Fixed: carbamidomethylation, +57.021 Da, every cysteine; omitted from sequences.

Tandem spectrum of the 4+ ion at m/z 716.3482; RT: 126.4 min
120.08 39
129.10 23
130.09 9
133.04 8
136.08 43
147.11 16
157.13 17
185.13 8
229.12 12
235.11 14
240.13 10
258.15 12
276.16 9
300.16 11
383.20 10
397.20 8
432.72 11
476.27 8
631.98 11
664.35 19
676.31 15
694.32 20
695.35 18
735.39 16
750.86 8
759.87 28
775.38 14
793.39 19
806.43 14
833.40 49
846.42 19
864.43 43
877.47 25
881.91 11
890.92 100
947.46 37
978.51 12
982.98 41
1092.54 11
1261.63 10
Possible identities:
  EKLCYVALDFEQEMQTAAASTSLEK (secure)
Modified residues: only the fixed ones | Elemental formula: C123H196N30O44S2 | Theoretical neutral mass: 2861.3463 Da | Precursor error: +6.1 ppm | Intensity explained: 58% | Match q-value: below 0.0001 | Protein match: Actin, muscle-type A2 (P07837) | Neutral mass: 2861.364 Da | Order taken from the database: E1-K2, L3-Y5, L8-D9, F10-Q15, S20-T21, S22-L23
Assigned peaks: imm F 120.08, y1-H2O 129.10, y1-NH3 130.09, imm C(cam) 133.04, imm Y 136.08, y1 147.11, internal AL-CO 157.13, internal AL 185.13, internal LD 229.12, b2-H2O 240.13, b2 258.15, y2 276.16, internal ALD 300.16, b6 2+ 397.20, b7 2+ 432.72, y4 476.27, y6 664.35, b5-H2O 676.31, b5 694.32, y7 735.39, b6-H2O 775.38, b6 793.39, y8 806.43, b7-H2O 846.42, b7 864.43, y9 877.47, y10 978.51, b9 1092.54

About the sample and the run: Derived from Bombyx mori. Sample conditions: extract: HILIC glycopeptide enrichment, trypsin in-solution digest. Protein digestion was performed with trypsin. Run on Q Exactive HF, fragmented with HCD.